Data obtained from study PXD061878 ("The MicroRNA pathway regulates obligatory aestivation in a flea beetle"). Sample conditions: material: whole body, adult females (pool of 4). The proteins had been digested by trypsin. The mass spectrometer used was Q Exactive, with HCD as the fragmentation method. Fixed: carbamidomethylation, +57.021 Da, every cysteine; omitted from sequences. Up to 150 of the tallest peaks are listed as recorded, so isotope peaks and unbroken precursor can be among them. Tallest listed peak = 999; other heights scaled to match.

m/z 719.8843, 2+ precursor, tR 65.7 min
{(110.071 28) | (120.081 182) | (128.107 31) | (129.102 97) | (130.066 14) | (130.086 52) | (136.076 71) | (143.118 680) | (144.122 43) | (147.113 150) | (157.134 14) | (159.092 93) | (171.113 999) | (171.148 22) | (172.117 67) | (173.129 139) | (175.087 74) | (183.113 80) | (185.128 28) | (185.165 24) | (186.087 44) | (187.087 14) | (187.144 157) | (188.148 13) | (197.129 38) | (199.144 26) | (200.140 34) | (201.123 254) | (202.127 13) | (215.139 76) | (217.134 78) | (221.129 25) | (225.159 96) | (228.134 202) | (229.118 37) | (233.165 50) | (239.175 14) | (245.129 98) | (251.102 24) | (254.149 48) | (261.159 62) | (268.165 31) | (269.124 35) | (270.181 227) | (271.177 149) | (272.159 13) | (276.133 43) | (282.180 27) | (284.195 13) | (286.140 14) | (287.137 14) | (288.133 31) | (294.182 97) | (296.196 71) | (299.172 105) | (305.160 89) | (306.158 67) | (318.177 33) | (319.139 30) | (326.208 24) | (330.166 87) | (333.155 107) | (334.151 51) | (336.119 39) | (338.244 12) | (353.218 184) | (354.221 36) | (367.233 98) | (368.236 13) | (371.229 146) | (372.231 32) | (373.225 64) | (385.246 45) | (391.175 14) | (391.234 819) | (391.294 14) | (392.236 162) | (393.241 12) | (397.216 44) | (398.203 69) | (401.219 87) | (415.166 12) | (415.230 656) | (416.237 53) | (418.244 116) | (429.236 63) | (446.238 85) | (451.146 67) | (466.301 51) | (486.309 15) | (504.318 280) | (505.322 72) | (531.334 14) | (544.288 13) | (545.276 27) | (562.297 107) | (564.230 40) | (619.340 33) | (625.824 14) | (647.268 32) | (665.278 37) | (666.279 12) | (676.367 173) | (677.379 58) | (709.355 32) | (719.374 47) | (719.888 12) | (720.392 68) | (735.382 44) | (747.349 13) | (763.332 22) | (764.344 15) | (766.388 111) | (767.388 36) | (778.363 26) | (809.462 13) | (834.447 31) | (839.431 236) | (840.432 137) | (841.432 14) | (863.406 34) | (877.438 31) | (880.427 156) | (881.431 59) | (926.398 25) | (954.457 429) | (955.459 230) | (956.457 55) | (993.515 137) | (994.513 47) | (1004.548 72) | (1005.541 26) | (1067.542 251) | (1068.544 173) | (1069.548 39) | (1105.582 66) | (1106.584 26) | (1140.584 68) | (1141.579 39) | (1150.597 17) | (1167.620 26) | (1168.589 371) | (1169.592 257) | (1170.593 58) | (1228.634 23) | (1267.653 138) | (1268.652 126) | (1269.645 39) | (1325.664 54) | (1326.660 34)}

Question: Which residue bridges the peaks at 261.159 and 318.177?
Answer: Taking the difference yields 57.018, in agreement with glycine (G), residue mass 57.021.

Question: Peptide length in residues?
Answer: Residues: 14.

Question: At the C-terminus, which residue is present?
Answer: Lysine (K).

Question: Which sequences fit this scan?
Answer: IGGAFLNGFFPGNK
Assignment confidence: 90%

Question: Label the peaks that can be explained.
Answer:
147.113	y1
261.159	y2
318.177	y3
415.230	y4
562.297	y5
766.388	y7
880.427	y8
993.515	y9
1140.584	y10
1325.664	y13
171.113	b2
228.134	b3
299.172	b4
446.238	b5
129.102	y1-18
130.086	y1-17
397.216	y4-18
398.203	y4-17
545.276	y5-17
863.406	y8-17
143.118	a2
200.140	a3
271.177	a4
418.244	a5
186.087	int. GGA
269.124	int. PGN
276.133	int. GAF
319.139	int. NGF
333.155	int. GGAF
120.081	immonium F
144.122	a2 iso1
172.117	b2 iso1
416.237	y4 iso1
767.388	y7 iso1
881.431	y8 iso1
994.513	y9 iso1
1141.579	y10 iso1
1326.660	y13 iso1

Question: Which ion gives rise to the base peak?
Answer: The peak at m/z 171.113 belongs to b2, i.e. the first 2 residues (IG), charge 1+.

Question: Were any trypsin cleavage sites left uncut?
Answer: It has none.

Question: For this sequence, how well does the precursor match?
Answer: m/z (calc) = 719.8775; error = +9.4 ppm.

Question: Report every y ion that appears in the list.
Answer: y1, y2, y3, y4, y5, y7, y8, y9, y10 and y13.